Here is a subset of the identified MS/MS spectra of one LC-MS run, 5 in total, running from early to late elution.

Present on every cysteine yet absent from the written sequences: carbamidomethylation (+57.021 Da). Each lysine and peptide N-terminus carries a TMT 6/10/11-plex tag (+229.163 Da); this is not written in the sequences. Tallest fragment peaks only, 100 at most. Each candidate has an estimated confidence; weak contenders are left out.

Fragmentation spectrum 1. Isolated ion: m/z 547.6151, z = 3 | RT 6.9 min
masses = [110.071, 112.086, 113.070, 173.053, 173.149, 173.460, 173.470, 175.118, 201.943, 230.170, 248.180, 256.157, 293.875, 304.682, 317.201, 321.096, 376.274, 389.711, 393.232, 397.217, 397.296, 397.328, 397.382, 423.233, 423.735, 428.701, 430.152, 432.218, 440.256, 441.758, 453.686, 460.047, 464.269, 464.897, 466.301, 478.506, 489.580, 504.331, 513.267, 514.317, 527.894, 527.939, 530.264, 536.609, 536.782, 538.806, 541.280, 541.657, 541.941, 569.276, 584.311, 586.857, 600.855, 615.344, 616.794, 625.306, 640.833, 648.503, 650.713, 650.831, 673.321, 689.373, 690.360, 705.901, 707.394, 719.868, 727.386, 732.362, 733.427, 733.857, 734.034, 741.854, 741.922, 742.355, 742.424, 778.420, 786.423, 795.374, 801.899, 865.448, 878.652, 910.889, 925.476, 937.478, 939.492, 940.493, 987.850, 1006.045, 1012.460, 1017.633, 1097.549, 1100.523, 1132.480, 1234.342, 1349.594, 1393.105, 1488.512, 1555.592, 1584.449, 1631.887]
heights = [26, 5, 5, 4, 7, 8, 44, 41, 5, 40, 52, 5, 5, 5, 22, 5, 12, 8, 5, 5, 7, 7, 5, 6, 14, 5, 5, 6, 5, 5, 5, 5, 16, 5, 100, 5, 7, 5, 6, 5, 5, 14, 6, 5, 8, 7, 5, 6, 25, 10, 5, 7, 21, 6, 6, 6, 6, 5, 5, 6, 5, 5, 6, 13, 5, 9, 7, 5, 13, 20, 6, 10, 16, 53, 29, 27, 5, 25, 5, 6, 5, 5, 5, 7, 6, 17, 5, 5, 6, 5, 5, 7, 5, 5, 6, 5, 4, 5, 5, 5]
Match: YAPERPEHAGER
Posterior probability: 99%
Formula: C68[13C]4H110N21[15N]O22
Error: -2.1 ppm
Protein: Uncharacterized protein (CTHT_0017220, G0S2H2)
Organism: Chaetomium thermophilum
Observed mass: 1639.823 Da
Residues whose order the peaks leave open: P3-E4, P6-E7, G10-E11
Marked peaks:
| m/z | ion |
|---|---|
| 175.118 | y1 |
| 230.170 | cleaved tag |
| 110.071 | Imm-H |
| 541.941 | precursor-17(3+) |
| 795.374 | y7 |
| 733.857 | b11(2+) |
| 464.269 | b2 |
| 423.735 | b5(2+) |
| 569.276 | y5 |
| 536.782 | b7(2+) |
| 690.360 | b4 |
| 432.218 | y4 |
| 640.833 | b9(2+) |
| 112.086 | Imm-R-17 |
| 393.232 | b1 |

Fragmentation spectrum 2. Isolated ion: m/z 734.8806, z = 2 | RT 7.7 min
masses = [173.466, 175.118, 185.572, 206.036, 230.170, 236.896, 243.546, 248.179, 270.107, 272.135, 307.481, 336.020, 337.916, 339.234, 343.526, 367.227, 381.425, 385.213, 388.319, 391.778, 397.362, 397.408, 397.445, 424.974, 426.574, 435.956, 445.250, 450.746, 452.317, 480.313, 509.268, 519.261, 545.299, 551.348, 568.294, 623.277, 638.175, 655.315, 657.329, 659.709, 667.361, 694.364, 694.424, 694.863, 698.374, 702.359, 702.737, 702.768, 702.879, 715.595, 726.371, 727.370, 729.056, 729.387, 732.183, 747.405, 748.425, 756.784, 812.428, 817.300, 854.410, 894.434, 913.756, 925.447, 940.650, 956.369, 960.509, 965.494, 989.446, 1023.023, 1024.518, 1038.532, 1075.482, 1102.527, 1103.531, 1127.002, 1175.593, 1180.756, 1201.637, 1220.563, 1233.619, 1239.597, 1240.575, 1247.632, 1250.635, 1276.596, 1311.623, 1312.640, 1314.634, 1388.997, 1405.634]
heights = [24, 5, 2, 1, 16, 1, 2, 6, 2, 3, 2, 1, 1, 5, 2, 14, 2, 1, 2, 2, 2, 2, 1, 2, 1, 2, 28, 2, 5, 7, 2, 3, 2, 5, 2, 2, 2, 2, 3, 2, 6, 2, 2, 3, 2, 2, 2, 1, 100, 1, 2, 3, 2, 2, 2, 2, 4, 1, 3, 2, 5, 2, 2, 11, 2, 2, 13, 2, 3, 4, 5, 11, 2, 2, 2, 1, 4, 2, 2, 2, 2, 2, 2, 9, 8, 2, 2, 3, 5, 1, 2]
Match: HIAM(ox)NPDGVNR
Posterior probability: 99%
Formula: C58[13C]4H102N19[15N]O19S
Error: +0.8 ppm
Protein: Putative ubiquitin binding protein (CTHT_0004050, G0RZS8)
Organism: Chaetomium thermophilum
Observed mass: 1467.747 Da
Residues whose order the peaks leave open: M4-N5, P6-D7, G8-N10
Marked peaks:
| m/z | ion |
|---|---|
| 702.879 | precursor-64(2+) |
| 445.250 | y4 |
| 230.170 | cleaved tag |
| 367.227 | b1 |
| 960.509 | b7-64 |
| 1038.532 | y10-64 |
| 925.447 | y9-64 |
| 480.313 | b2 |
| 551.348 | b3 |
| 452.317 | a2 |
| 175.118 | y1 |
| 339.234 | a1 |
| 854.410 | y8-64 |
| 748.425 | b5-64 |
| 989.446 | y9 |
| 657.329 | y6 |
| 272.135 | y2-17 |
| 812.428 | b5 |
| 1103.531 | y10 13C |
| 1102.527 | y10 |
| 726.371 | precursor-17(2+) |
| 270.107 | internal-PDG |

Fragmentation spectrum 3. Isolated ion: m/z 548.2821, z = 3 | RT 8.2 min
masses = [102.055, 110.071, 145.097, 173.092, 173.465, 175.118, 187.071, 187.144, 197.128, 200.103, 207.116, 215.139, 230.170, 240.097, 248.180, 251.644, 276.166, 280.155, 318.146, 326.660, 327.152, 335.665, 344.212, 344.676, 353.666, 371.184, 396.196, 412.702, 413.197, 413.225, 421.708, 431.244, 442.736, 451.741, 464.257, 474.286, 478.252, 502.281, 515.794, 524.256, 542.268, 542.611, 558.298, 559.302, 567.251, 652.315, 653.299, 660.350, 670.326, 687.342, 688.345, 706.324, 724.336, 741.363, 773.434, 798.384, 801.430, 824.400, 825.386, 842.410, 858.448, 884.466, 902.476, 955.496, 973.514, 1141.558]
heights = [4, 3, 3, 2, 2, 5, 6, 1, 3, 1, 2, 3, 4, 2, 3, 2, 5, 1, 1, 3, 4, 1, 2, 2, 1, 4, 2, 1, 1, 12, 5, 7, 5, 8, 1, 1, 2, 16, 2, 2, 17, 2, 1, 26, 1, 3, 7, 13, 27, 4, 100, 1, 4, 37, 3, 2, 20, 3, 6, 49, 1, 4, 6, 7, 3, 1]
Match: NSAGEITAQEHTR
Posterior probability: 99%
Formula: C64[13C]4H112N21[15N]O25
Error: -1.8 ppm
Protein: 3-hydroxyacyl-CoA dehydrogenase-like protein (CTHT_0034930, G0S6H4)
Organism: Chaetomium thermophilum
Observed mass: 1641.824 Da
Residues whose order the peaks leave open: none
Marked peaks:
| m/z | ion |
|---|---|
| 688.345 | b5 |
| 842.410 | y7 |
| 741.363 | y6 |
| 670.326 | y5 |
| 559.302 | b4 |
| 801.430 | b6 |
| 542.268 | y4 |
| 502.281 | b3 |
| 660.350 | a5 |
| 413.225 | y3 |
| 431.244 | b2 |
| 653.299 | y5-17 |
| 955.496 | y8 |
| 187.071 | internal-GE |
| 902.476 | b7 |
| 825.386 | y7-17 |
| 421.708 | y7(2+) |
| 276.166 | y2 |
| 175.118 | y1 |
| 327.152 | y5-17(2+) |
| 102.055 | Imm-E |
| 724.336 | y6-17 |
| 371.184 | y6(2+) |
| 884.466 | b7-18 |
| 230.170 | cleaved tag |
| 773.434 | a6 |
| 326.660 | y5-18(2+) |
| 824.400 | y7-18 |
| 973.514 | b8 |
| 197.128 | internal-IT-18 |
| 215.139 | internal-IT |
| 652.315 | y5-18 |
| 110.071 | Imm-H |
| 145.097 | internal-TA-28 |
| 173.092 | internal-TA |
| 542.611 | precursor-17(3+) |
| 524.256 | y4-18 |
| 344.212 | b1 |
| 478.252 | y8(2+) |
| 396.196 | y3-17 |
| 207.116 | y3(2+) |
| 200.103 | internal-AQ |
| 335.665 | y5(2+) |
| 412.702 | y7-18(2+) |
| 474.286 | a3 |
| 413.197 | y7-17(2+) |
| 1141.558 | y10 |
| 187.144 | internal-IT-28 |

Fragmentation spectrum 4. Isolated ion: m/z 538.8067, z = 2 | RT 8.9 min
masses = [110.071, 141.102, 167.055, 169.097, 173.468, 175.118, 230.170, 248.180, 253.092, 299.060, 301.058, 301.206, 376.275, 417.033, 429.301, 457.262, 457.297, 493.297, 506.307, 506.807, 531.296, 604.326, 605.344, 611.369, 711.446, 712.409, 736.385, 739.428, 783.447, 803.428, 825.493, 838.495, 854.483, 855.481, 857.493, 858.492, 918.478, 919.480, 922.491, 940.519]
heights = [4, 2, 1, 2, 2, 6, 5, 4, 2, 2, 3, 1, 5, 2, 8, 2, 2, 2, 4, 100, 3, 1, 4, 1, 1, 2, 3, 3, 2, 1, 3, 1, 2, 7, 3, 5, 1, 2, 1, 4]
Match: AGVM(ox)AQVR
Posterior probability: 90%
Formula: C42[13C]4H82N13[15N]O13S
Error: -2.1 ppm
Protein: Putative mitochondrial carnitine protein (CTHT_0035320, G0S6R4)
Organism: Chaetomium thermophilum
Observed mass: 1075.599 Da
Residues whose order the peaks leave open: G2-V3, A5-Q6
Marked peaks:
| m/z | ion |
|---|---|
| 506.807 | precursor-64(2+) |
| 429.301 | a3 |
| 175.118 | y1 |
| 230.170 | cleaved tag |
| 739.428 | b6-64 |
| 457.297 | b3 |
| 712.409 | y7-64 |
| 301.206 | b1 |
| 803.428 | b6 |
| 611.369 | b5-64 |
| 604.326 | b4 |
| 838.495 | b7-64 |

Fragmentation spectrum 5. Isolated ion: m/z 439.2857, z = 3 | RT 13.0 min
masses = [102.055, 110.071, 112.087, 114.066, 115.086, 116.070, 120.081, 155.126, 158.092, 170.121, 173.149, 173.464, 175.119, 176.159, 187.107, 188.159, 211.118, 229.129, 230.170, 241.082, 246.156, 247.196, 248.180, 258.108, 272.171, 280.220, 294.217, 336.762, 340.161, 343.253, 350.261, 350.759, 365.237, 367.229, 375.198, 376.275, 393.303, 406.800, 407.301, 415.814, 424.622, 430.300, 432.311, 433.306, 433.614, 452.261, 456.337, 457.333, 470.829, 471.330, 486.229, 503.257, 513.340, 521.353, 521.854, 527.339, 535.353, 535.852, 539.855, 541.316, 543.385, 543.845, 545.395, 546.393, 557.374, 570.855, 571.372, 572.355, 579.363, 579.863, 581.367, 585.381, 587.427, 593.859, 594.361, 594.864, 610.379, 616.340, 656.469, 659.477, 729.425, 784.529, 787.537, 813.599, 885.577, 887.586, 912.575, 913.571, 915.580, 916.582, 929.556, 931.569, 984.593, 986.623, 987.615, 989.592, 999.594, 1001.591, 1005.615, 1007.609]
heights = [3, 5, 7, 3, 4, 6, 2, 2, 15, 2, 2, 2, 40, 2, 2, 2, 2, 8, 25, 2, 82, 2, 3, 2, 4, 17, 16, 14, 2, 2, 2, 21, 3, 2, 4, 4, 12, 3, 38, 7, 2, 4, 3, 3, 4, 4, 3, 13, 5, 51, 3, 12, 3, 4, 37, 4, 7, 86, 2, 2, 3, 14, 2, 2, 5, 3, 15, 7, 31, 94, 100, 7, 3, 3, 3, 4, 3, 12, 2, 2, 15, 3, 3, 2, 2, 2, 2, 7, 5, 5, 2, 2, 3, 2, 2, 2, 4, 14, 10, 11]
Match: KLLQEAR
Posterior probability: 99%
Formula: C53[13C]8H108N14[15N]2O15
Error: -2.8 ppm
Protein: Methylenetetrahydrofolate dehydrogenase [NAD(+)] (CTHT_0009210, G0S093)
Organism: Chaetomium thermophilum
Observed mass: 1314.835 Da
Residues whose order the peaks leave open: none
Marked peaks:
| m/z | ion |
|---|---|
| 535.852 | b5(2+) |
| 246.156 | y2 |
| 471.330 | b4(2+) |
| 175.119 | y1 |
| 407.301 | b3(2+) |
| 230.170 | cleaved tag |
| 350.759 | b2(2+) |
| 294.217 | b1(2+) |
| 729.425 | y6 |
| 571.372 | b6(2+) |
| 158.092 | y1-17 |
| 616.340 | y5 |
| 503.257 | y4 |
| 229.129 | y2-17 |
| 112.087 | Imm-R-17 |
| 375.198 | y3 |
| 527.339 | b5-17(2+) |
| 433.614 | precursor-17(3+) |
| 102.055 | Imm-E |
| 587.427 | b1 |
| 486.229 | y4-17 |
| 258.108 | internal-QE |
| 813.599 | b3 |

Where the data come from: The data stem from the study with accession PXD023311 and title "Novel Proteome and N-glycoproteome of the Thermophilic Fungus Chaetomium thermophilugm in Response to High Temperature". Organism of origin: Thermochaetoides thermophila. The sample: strain: CGMCC 3.17990; material: mycelium; medium: CCM medium; time: 3 days growth; temperature: 30, 50 and 55 °C mixed in one TMT set; fraction: 4. The sample was digested using trypsin. Peptides were fragmented with HCD and the spectra were recorded on Q Exactive Plus.